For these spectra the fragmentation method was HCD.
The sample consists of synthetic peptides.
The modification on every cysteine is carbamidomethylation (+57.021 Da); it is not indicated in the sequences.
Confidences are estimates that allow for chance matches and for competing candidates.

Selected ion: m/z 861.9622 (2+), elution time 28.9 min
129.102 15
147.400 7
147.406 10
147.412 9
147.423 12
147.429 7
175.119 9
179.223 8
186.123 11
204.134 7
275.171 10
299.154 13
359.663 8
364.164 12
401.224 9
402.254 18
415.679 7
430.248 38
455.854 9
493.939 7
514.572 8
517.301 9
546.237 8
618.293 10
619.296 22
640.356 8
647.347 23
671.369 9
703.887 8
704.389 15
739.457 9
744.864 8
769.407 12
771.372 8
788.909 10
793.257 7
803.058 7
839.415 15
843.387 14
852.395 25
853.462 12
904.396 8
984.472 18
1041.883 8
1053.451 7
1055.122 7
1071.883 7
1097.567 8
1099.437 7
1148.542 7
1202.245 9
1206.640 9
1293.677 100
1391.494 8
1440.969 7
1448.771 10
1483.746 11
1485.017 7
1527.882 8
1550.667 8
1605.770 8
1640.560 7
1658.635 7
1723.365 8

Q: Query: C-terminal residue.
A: Lysine [K].

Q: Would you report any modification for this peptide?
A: No.

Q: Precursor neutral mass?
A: M = (m/z − 1.00728) × 2 = 1721.910 Da.

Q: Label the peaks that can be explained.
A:
  275.171 y2 +QK
  517.301 y4 +LE
  984.472 y8
  1097.567 y9 +L
  1293.677 y11 +PV
  647.347 y11++
  703.887 y12++ +I
  769.407 y13++ +M
  186.123 b2 +GK
  430.248 b4 +MI
  739.457 b7 +PVL
  1206.640 b11
  1448.771 b13 +LE
  788.909 b14++ +Q
  129.102 y1-H2O
  299.154 b3-H2O
  402.254 a4
  853.462 precursor-NH3++

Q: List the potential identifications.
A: GKMIPVLHNTDLEQK - near certain, 99%

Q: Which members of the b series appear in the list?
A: b2, b4, b7, b11, b13 and b14.

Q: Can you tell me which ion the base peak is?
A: Ion y11 is the peak at m/z 1293.677: the last 11 residues (PVLHNTDLEQK), charge 1+.

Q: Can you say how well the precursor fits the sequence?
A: Calc. m/z 861.9640, error -2.1 ppm.

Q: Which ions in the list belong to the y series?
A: y2, y4, y8, y9, y11, y12 and y13.